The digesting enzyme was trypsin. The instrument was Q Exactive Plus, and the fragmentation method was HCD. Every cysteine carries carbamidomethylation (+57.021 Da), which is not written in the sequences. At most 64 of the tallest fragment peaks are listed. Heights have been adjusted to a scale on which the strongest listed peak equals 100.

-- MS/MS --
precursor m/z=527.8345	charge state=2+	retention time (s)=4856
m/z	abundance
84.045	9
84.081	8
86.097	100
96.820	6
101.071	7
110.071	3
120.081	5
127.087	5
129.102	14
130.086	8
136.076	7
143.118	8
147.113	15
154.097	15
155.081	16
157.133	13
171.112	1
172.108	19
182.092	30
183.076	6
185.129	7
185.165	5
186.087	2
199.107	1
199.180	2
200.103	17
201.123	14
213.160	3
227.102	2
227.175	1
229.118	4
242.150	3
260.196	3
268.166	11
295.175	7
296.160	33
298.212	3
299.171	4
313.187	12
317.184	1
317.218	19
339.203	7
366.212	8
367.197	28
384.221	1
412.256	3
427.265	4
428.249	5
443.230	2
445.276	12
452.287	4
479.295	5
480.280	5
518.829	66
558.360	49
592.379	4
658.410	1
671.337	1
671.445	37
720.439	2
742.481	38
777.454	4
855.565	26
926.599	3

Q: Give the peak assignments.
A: 147.113: y1 +K, 260.196: y2 +L, 317.218: y3 +G, 445.276: y4 +Q, 558.360: y5 +L, 671.445: y6 +I, 742.481: y7 +A, 855.565: y8 +L, 926.599: y9 +A, 200.103: b2 +QA, 313.187: b3 +L, 384.221: b4 +A, 129.102: y1-H2O, 130.086: y1-NH3, 427.265: y4-H2O, 428.249: y4-NH3, 182.092: b2-H2O, 183.076: b2-NH3, 295.175: b3-H2O, 296.160: b3-NH3, 366.212: b4-H2O, 367.197: b4-NH3, 479.295: b5-H2O, 480.280: b5-NH3, 592.379: b6-H2O, 720.439: b7-H2O, 777.454: b8-H2O, 101.071: a1, 172.108: a2, 518.829: prec-H2O++, 143.118: int(GL-CO), 157.133: int(AL-CO), 171.112: int(GL), 185.129: int(AL), 186.087: int(QG), 199.180: int(IL-CO), 227.175: int(IL), 242.150: int(LQ), 298.212: int(LAI), 299.171: int(LQG), 412.256: int(ILQG), 84.045: Q-NH3 immonium, 84.081: K-NH3 immonium, 86.097: L/I immonium

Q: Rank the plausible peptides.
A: QALAILQGLK
Probability correct: 99%

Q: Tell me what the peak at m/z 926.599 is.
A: Peak m/z 926.599 -> y9: the last 9 residues (ALAILQGLK), charge 1+.

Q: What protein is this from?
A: Thiosulfate-binding protein (cysP, P16700), residues 72 to 81.

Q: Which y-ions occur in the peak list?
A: y1, y2, y3, y4, y5, y6, y7, y8 and y9.